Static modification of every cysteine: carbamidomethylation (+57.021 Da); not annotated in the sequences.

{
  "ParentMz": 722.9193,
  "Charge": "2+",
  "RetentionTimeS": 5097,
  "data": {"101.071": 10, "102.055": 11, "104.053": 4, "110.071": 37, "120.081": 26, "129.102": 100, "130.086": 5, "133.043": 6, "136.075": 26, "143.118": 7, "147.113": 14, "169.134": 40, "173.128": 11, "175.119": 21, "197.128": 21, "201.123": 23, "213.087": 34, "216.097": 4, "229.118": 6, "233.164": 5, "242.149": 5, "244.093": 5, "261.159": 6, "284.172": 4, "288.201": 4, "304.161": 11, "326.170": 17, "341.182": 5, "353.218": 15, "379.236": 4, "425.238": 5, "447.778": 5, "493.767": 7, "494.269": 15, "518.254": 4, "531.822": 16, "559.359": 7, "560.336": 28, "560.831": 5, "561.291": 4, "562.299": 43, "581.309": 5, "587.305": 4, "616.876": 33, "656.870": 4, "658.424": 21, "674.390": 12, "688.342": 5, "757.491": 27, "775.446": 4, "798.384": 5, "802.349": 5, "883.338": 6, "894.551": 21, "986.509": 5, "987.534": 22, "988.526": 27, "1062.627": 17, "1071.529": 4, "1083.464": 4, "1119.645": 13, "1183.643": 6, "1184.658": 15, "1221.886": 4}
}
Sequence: PDLGPAHVVTVIAR
Assignment confidence: almost certain, 99%
Alternatives: nothing close
Precursor mass error: +2.9 ppm | Intensity explained: 39% | Bond coverage: 10 of 13 | From protein: Transmembrane protein 43 (TMEM43, Q9BTV4) | Measured neutral mass: 1443.824 Da | Peptide ends: one end was not made by the enzyme | Residues the ladder does not order: P5-A6, V11-A13
Assignments:
imm(H): 110.071
y1: 175.119
b2: 213.087
b3: 326.170
y8²⁺: 447.778
b10²⁺: 494.269
y10²⁺: 531.822
y5: 559.359
y11²⁺: 560.336
y12²⁺: 616.876
y6: 658.424
y13²⁺: 674.390
b7: 688.342
y7: 757.491
y8: 894.551
b10: 987.534
y10: 1062.627
y11: 1119.645

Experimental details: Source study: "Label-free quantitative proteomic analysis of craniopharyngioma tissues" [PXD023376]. The sample was taken from Homo sapiens. Conditions of this sample: material: tumor tissue; clinical group: adamantinomatous craniopharyngioma. Proteins were cut into peptides with trypsin. Spectra were acquired by HCD fragmentation; the instrument was Q Exactive Plus.